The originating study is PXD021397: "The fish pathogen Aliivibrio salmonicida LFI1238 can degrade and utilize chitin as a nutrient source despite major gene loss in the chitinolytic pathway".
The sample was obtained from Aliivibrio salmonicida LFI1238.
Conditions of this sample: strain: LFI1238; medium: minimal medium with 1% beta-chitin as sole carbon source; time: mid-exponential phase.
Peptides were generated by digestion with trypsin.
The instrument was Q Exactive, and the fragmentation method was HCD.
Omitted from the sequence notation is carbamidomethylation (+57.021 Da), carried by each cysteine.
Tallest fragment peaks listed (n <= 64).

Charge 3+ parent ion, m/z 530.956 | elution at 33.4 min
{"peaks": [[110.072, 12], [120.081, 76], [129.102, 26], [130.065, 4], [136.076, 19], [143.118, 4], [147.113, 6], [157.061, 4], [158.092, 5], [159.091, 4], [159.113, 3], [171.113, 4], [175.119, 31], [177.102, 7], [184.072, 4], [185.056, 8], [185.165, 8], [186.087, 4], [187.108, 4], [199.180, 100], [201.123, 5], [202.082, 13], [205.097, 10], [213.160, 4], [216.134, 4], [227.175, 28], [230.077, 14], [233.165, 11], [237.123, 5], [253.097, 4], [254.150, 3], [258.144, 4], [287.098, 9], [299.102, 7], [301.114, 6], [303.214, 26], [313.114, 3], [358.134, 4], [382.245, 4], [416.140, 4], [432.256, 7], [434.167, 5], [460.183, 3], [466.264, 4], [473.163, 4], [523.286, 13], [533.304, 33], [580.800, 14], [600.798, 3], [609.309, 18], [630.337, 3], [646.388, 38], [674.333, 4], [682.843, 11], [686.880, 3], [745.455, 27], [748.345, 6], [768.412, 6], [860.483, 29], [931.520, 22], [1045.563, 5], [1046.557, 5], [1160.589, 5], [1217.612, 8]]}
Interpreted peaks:
199.180  a2
120.081  imm F
646.388  y5
533.304  y4
175.119  y1
860.483  y7
227.175  b2
745.455  y6
303.214  y2
931.520  y8
609.309  y11++
580.800  y10++
230.077  int N(+0.98)N
202.082  int N(+0.98)N-CO
523.286  y9++
682.843  y12++
205.097  int FG
287.098  int GN(+0.98)N
185.165  int VI-CO
1217.612  y11
177.102  int FG-CO
432.256  y3
301.114  int N(+0.98)NA
434.167  int FGN(+0.98)N
1046.557  y9 M+1
1160.589  y10
1045.563  y9
158.092  y1-NH3
674.333  y12-NH3++
416.140  int N(+0.98)NAD
186.087  int NA
258.144  int EK
358.134  int GN(+0.98)NA
213.160  int VI
466.264  y8++
600.798  y11-NH3++
Sequence: LLFGN(+0.98)NADVITEKR (confidence 0.95)
Mods: deamidation on N5 | Matched intensity: 78% | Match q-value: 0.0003 | Protein's organism: Aliivibrio salmonicida | Residues the ladder does not order: none